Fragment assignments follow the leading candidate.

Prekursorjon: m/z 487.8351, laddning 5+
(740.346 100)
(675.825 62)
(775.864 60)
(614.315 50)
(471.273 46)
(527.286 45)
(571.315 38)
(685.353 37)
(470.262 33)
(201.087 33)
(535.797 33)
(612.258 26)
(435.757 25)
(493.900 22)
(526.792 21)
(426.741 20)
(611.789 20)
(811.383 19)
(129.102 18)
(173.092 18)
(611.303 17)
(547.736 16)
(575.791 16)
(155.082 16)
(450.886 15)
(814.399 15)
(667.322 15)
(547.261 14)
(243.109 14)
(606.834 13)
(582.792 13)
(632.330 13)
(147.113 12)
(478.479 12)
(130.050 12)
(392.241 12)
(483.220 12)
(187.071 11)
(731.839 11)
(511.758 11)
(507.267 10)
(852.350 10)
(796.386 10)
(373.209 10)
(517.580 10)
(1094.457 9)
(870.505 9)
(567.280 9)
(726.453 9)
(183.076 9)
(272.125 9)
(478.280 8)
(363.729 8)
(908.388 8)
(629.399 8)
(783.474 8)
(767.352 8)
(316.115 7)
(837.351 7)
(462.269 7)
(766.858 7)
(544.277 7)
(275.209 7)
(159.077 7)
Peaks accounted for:
mz,ion
147.113,y1 +K
373.209,y3 +PE
470.262,y4 +P
527.286,y5 +G
614.315,y6 +S
685.353,y7 +A
814.399,y8 +E
129.102,b2++ +KK
511.758,b9++
582.792,b11++ +AA
611.303,b12++ +G
675.825,b13++ +E
450.886,b13+++
740.346,b14++ +E
493.900,b14+++
775.864,b15++ +A
517.580,b15+++
811.383,b16++ +A
796.386,y8-H2O
731.839,b14-NH3++
766.858,b15-H2O++
767.352,b15-NH3++
155.082,int(GP)
159.077,int(AS)
173.092,int(EA-CO)
183.076,int(EA-H2O)
187.071,int(GE)
201.087,int(EA)
243.109,int(NQ)
272.125,int(EAA)
316.115,int(GEE)
Rank 1: KKNQEAGHEAAGEEAAEASGPPEK
Match probability: 65%
Not ruled out: NQEAGHEAAGEEAAEASGPPEKKK - 25%
More than one sequence is compatible with the scan.

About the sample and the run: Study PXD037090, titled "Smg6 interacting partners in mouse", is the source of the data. The biological source of the sample is Mus musculus. The sample was digested using trypsin. The measurements used LTQ Orbitrap Elite as the mass spectrometer and HCD for fragmentation.